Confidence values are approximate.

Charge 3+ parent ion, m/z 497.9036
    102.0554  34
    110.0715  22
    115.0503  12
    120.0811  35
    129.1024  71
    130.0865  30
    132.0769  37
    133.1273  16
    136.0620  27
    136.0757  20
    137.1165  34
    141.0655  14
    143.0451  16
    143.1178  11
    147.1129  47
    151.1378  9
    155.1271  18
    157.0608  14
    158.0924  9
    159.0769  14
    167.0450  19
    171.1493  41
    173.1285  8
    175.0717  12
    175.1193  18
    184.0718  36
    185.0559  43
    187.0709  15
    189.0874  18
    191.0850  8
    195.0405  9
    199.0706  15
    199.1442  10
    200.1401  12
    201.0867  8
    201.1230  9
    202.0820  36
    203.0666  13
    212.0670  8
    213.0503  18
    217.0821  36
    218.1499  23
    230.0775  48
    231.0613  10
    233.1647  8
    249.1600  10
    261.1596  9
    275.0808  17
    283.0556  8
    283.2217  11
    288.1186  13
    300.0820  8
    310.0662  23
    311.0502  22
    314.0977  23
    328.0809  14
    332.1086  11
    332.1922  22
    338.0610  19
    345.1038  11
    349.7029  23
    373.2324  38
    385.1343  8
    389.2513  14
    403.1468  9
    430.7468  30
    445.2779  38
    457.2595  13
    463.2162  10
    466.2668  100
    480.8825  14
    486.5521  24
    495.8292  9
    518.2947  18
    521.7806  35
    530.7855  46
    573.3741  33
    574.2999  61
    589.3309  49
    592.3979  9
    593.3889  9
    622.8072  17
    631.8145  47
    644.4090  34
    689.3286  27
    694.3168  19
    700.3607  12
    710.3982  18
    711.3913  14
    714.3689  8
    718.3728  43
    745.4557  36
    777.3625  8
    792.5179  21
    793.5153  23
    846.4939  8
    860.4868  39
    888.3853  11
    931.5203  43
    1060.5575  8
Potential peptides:
1. NDDSEADTAKLNAK - 99%
Modified residues: none
Molecular formula: C59H98N18O27
Intensity explained: 57%
Cleavages seen: 13 of 13
Taxon: Homo sapiens
Assigned peaks: 147.1129: y(1) +K, 218.1499: y(2) +A, 332.1922: y(3) +N, 445.2779: y(4) +L, 573.3741: y(5) +K, 644.4090: y(6) +A, 745.4557: y(7) +T, 373.2324: y(7)^2, 860.4868: y(8) +D, 430.7468: y(8)^2, 931.5203: y(9) +A, 466.2668: y(9)^2, 1060.5575: y(10) +E, 530.7855: y(10)^2, 574.2999: y(11)^2 +S, 631.8145: y(12)^2 +D, 689.3286: y(13)^2 +D, 230.0775: b(2) +ND, 345.1038: b(3) +D, 129.1024: y(1)-H2O, 130.0865: y(1)-NH3, 200.1401: y(2)-H2O, 201.1230: y(2)-NH3, 457.2595: y(9)-H2O^2, 521.7806: y(10)-H2O^2, 622.8072: y(12)-H2O^2, 212.0670: b(2)-H2O, 213.0503: b(2)-NH3, 328.0809: b(3)-NH3, 202.0820: a(2), 159.0769: int. AD-CO, 175.0717: int. DS-CO, 185.0559: int. DS-H2O, 187.0709: int. AD, 189.0874: int. SE-CO, 199.0706: int. SE-H2O, 201.0867: int. EA, 203.0666: int. DS, 217.0821: int. SE, 231.0613: int. DD, 288.1186: int. SEA, 314.0977: int. DSE-H2O, 332.1086: int. DSE, 403.1468: int. DSEA, 102.0554: imm. E

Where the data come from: Source organism: Homo sapiens. Sample conditions: extract: whole proteome; method: triplex SILAC (light/medium/heavy), basic reversed-phase fractionation, Q Exactive; silac mix: light DMSO, medium lenalidomide 1 uM, heavy lenalidomide 10 uM; fraction: 03. Proteins were subjected to digestion with trypsin. Ions fragmented via HCD.